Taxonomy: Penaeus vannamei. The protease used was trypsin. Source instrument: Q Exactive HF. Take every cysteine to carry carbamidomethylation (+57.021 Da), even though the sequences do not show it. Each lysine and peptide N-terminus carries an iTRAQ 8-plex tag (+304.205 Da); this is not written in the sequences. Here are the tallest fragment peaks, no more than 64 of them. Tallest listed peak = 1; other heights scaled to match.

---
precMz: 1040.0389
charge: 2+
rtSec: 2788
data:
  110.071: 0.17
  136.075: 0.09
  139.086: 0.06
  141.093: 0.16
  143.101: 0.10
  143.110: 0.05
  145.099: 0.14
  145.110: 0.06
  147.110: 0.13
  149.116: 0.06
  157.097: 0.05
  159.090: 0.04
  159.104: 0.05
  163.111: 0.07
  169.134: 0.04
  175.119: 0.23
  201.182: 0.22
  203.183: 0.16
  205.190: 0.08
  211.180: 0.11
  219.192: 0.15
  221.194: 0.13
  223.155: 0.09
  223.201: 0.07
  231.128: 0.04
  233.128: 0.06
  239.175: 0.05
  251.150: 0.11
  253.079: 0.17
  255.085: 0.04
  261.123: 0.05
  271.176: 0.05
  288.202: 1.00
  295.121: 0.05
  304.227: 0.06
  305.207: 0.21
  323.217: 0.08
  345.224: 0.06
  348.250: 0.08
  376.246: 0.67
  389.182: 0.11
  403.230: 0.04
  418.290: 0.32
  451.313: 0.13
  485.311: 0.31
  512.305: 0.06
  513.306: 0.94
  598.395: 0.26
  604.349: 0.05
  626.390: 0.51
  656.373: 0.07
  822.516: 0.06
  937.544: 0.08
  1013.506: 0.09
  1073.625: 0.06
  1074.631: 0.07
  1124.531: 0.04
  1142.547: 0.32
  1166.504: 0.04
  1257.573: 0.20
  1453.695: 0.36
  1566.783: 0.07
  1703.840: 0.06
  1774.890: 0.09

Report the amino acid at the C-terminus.
R, that is, arginine.

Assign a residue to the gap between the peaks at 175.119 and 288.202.
The residue mass of leucine or isoleucine (L/I) is 113.084, which matches the gap of 113.083.

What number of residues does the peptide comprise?
Its length is 16 residues.

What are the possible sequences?
AHLPVN[Deamidated]ESFGFTADLR - 0.99

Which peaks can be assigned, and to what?
y2	288.202
b2	513.306
b1	376.246
b3	626.390
y13	1453.695
y10	1142.547
a2	485.311
a3	598.395
y1	175.119
y11	1257.573
Imm-H	110.071
int(HL)	251.150
int(HL-CO)	223.155
y9	1013.506
b6	937.544
a1	348.250
y14	1566.783
y15	1703.840
b5	822.516
y2-NH3	271.176
y10-H2O	1124.531
y3	403.230